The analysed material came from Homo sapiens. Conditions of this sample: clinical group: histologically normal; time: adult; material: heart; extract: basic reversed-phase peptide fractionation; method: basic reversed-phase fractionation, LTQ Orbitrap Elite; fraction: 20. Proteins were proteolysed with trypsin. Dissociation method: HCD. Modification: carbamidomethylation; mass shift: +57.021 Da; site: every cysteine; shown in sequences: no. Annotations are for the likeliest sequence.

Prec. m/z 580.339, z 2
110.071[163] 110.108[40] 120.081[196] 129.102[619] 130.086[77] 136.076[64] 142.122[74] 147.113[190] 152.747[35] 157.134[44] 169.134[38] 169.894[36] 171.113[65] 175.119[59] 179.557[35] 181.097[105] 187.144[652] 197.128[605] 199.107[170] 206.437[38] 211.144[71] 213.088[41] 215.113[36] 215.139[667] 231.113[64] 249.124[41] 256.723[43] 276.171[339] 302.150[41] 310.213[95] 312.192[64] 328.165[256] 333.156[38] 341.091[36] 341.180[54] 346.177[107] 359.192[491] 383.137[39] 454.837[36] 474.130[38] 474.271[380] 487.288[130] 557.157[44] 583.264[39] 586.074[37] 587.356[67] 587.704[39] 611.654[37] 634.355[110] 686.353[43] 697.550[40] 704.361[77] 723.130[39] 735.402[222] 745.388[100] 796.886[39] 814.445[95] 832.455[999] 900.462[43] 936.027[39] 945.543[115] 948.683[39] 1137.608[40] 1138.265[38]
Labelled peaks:
mz,ion
147.11,y1
359.19,y3
487.29,y4
634.36,y5
735.40,y6
832.46,y7
945.54,y8
215.14,b2
129.10,y1-18
130.09,y1-17
341.18,y3-18
814.45,y7-18
197.13,b2-18
310.21,b3-18
187.14,a2
171.11,int PT-28
181.10,int PT-18
199.11,int PT
211.14,int IP
213.09,int PD
231.11,int TF-18
249.12,int TF
276.17,int FK
312.19,int TIP
328.17,int PTF-18
346.18,int PTF
474.27,int PTFK
686.35,int PTFKPD
120.08,Imm-F
ID: ITIPTFKPDK
Reliability: 99%
Explained intensity: 81%
Residues the ladder does not order: I1-T2, P8-D9